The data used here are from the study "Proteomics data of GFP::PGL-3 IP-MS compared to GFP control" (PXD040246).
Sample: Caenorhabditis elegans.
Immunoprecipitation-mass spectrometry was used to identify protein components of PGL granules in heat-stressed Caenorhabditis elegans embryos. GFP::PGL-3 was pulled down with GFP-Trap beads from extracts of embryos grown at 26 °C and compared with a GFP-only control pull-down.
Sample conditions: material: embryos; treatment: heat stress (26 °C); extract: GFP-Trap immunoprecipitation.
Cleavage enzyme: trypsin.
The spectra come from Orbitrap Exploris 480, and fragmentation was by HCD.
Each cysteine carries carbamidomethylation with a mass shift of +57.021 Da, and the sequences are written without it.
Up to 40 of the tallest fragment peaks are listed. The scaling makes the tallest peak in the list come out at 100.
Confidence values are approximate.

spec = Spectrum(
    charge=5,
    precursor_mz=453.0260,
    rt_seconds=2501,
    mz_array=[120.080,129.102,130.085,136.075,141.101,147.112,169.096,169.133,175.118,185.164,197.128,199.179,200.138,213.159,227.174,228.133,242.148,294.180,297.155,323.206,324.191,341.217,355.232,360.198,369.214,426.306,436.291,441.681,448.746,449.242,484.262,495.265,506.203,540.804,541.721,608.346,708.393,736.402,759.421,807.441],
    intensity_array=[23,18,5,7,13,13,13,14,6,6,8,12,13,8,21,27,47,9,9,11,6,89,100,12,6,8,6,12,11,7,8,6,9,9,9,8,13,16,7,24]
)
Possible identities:
- KDEHEQDEAVIAHLEEQLK	0.90
Chemical formula: C96H153N27O36
Calculated mass: 2260.0972 Da
Precursor mass error: -1.6 ppm
Matched intensity: 15%
Species: Caenorhabditis elegans
Order not fixed by the main ion series: K1-D7, L14-L18
Labelled peaks: y1 = 147.112, y6 = 759.421, y7++ = 448.746, y8++ = 484.262, y9++ = 540.804, b7++ = 441.681, b8++ = 506.203, b9++ = 541.721, y1-H2O = 129.102, y1-NH3 = 130.085